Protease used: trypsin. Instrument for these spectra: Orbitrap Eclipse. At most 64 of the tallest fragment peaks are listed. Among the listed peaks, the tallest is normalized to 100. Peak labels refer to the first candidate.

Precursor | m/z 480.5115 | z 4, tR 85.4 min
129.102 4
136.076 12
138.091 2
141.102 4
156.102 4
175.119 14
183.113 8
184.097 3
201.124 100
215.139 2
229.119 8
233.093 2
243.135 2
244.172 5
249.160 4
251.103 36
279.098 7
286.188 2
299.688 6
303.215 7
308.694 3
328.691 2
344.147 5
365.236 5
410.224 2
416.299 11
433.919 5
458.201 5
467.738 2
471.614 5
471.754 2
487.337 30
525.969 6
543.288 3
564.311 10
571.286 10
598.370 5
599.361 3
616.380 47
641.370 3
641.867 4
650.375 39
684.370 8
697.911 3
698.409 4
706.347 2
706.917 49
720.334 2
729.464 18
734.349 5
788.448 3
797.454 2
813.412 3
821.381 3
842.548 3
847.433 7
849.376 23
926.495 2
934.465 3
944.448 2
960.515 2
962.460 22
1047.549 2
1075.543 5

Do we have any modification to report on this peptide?
No, none.

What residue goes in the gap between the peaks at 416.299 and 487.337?
The step is 71.038; alanine (A) has residue mass 71.037 and matches it.

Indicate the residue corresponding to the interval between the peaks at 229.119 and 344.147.
The observed gap, 115.028, agrees with the residue mass of aspartate (D), 115.027.

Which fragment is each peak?
m/z 175.119: y1
m/z 303.215: y2
m/z 416.299: y3
m/z 487.337: y4
m/z 244.172: y4^2+
m/z 616.380: y5
m/z 308.694: y5^2+
m/z 729.464: y6
m/z 365.236: y6^2+
m/z 842.548: y7
m/z 650.375: y11^2+
m/z 433.919: y11^3+
m/z 706.917: y12^2+
m/z 471.614: y12^3+
m/z 788.448: y13^2+
m/z 525.969: y13^3+
m/z 564.311: y14^3+
m/z 229.119: b2
m/z 344.147: b3
m/z 286.188: y2-17
m/z 598.370: y5-18
m/z 299.688: y5-18^2+
m/z 641.370: y11-18^2+
m/z 641.867: y11-17^2+
m/z 697.911: y12-18^2+
m/z 698.409: y12-17^2+
m/z 201.124: a2
m/z 215.139: int EL-28
m/z 243.135: int EL
m/z 251.103: int DY-28
m/z 279.098: int DY
m/z 458.201: int GRDE
m/z 136.076: imm. Y

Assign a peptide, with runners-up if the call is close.
DLDYIGRDELLEALKR
Probability: 0.99

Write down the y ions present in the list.
y1, y2, y3, y4, y5, y6, y7, y11, y12, y13 and y14.